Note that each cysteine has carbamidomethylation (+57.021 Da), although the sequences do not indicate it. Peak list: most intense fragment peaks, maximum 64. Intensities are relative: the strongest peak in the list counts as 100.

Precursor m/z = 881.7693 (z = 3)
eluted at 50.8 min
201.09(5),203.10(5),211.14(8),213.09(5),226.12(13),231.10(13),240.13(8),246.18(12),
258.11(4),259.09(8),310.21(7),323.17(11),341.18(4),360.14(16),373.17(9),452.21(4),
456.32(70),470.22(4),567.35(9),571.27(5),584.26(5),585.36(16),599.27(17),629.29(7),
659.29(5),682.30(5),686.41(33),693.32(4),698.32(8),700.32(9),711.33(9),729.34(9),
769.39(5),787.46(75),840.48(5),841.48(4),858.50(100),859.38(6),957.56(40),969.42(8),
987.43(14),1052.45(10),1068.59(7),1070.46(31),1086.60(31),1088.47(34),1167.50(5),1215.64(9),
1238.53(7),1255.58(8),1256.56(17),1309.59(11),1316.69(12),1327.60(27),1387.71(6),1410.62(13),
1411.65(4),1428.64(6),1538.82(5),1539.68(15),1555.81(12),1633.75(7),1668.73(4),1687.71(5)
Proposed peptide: ATAEGPTTEETPAATEEVATTEPIVK
Estimated confidence: 99%
Runners-up: none
Monoisotopic mass: 2642.2811 Da
Error: +1.9 ppm
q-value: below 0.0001
From protein: PH domain-containing protein (SMACR_00211, A0A8S9A1B3)
Neutral mass: 2642.286 Da
Peptide ends: one end was not made by the enzyme
Identified fragments: internal AE = 201.09, internal TT = 203.10, internal PI = 211.14, internal TE-H2O = 213.09, b3-H2O = 226.12, internal TE = 231.10, internal PAA = 240.13, y2 = 246.18, internal AEG = 258.11, internal EE = 259.09, internal PIV = 310.21, internal TPAA = 341.18, internal TEE = 360.14, b4 = 373.17, y4 = 456.32, internal PAATE = 470.22, y5-H2O = 567.35, y5 = 585.36, internal PAATEE = 599.27, internal PTTEET = 659.29, y6 = 686.41, b8-H2O = 711.33, b8 = 729.34, y7 = 787.46, y8-H2O = 840.48, y8-NH3 = 841.48, y8 = 858.50, y9 = 957.56, b10-H2O = 969.42, b10 = 987.43, y10-H2O = 1068.59, b11-H2O = 1070.46, y10 = 1086.60, b11 = 1088.47, b12-H2O = 1167.50, y11 = 1215.64, b13 = 1256.56, b14-H2O = 1309.59, y12 = 1316.69, b14 = 1327.60, y13 = 1387.71, b15-H2O = 1410.62, b15 = 1428.64, b16-H2O = 1539.68, y15 = 1555.81, b17-H2O = 1668.73

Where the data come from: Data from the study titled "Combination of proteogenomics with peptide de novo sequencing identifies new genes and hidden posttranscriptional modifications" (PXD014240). Sampled organism(s): Sordaria macrospora. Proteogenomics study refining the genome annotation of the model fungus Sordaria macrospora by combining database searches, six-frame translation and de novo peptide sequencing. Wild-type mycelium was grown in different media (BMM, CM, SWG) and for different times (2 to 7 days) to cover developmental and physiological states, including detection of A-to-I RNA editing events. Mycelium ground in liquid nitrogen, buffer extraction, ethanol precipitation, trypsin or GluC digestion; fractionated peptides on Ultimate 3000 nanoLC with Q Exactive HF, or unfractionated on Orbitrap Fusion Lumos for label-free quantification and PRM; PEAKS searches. Sample details: strain: R19027 (wild type); genotype: wild type; genome: PRJNA391581; material: mycelium; time: 7 days; medium: BMM liquid medium; method: trypsin digestion, pH 8. Protease for the digest: trypsin.